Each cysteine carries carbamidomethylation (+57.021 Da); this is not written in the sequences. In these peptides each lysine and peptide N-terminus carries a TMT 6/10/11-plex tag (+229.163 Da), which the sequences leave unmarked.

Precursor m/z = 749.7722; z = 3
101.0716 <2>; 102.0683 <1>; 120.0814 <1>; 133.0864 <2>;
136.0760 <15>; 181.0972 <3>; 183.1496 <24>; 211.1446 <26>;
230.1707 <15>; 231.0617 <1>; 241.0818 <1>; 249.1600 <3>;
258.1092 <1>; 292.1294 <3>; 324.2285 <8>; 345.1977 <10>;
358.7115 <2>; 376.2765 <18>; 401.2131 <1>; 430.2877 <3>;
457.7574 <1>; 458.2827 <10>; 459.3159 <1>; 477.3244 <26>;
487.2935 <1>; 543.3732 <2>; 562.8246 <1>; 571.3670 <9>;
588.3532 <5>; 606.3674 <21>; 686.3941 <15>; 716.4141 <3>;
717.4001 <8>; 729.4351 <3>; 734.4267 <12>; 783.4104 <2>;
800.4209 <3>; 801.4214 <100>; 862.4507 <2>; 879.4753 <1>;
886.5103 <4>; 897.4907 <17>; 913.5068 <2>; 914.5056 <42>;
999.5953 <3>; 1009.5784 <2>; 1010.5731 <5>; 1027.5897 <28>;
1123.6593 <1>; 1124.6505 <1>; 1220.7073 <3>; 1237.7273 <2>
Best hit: DLLDDILPLLYQETK
Confidence: 0.99
Monoisotopic mass: 2246.2815 Da; Precursor mass error: +5.9 ppm; Intensity explained: 95%; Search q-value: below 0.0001; Protein match: Cullin-associated NEDD8-dissociated protein 2 (Cand2, Q6ZQ73); Location: 1047-1061; Species: Mus musculus; Neutral mass: 2246.295 Da; Stretches of unproven order: none
Peak labels:
101.0716 <2> [imm Q]; 102.0683 <1> [n/a]; 120.0814 <1> [n/a]; 133.0864 <2> [n/a];
136.0760 <15> [imm Y]; 181.0972 <3> [n/a]; 183.1496 <24> [internal LP-CO]; 211.1446 <26> [internal LP];
230.1707 <15> [tag ion]; 231.0617 <1> [internal DD]; 241.0818 <1> [n/a]; 249.1600 <3> [n/a];
258.1092 <1> [internal QE]; 292.1294 <3> [internal YQ]; 324.2285 <8> [internal ILP]; 345.1977 <10> [b1];
358.7115 <2> [y4-H2O^2]; 376.2765 <18> [y1]; 401.2131 <1> [n/a]; 430.2877 <3> [a2];
457.7574 <1> [n/a]; 458.2827 <10> [b2]; 459.3159 <1> [y2-H2O]; 477.3244 <26> [y2];
487.2935 <1> [internal PLLY]; 543.3732 <2> [a3]; 562.8246 <1> [n/a]; 571.3670 <9> [b3];
588.3532 <5> [y3-H2O]; 606.3674 <21> [y3]; 686.3941 <15> [b4]; 716.4141 <3> [y4-H2O];
717.4001 <8> [y4-NH3]; 729.4351 <3> [n/a]; 734.4267 <12> [y4]; 783.4104 <2> [b5-H2O];
800.4209 <3> [n/a]; 801.4214 <100> [b5]; 862.4507 <2> [n/a]; 879.4753 <1> [y5-H2O];
886.5103 <4> [y13-H2O^2]; 897.4907 <17> [y5]; 913.5068 <2> [n/a]; 914.5056 <42> [b6];
999.5953 <3> [a7]; 1009.5784 <2> [b7-H2O]; 1010.5731 <5> [y6]; 1027.5897 <28> [b7];
1123.6593 <1> [y7]; 1124.6505 <1> [b8]; 1220.7073 <3> [y8]; 1237.7273 <2> [b9]

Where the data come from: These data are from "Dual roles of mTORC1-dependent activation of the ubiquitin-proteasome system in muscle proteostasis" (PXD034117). The sample was sourced from Mus musculus. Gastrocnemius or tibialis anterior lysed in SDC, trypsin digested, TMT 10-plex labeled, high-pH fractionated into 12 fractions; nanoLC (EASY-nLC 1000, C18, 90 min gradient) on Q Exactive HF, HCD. Conditions of this sample: material: skeletal muscle. The peptides come from proteins digested with trypsin. The mass spectrometer used for acquisition was Q Exactive HF.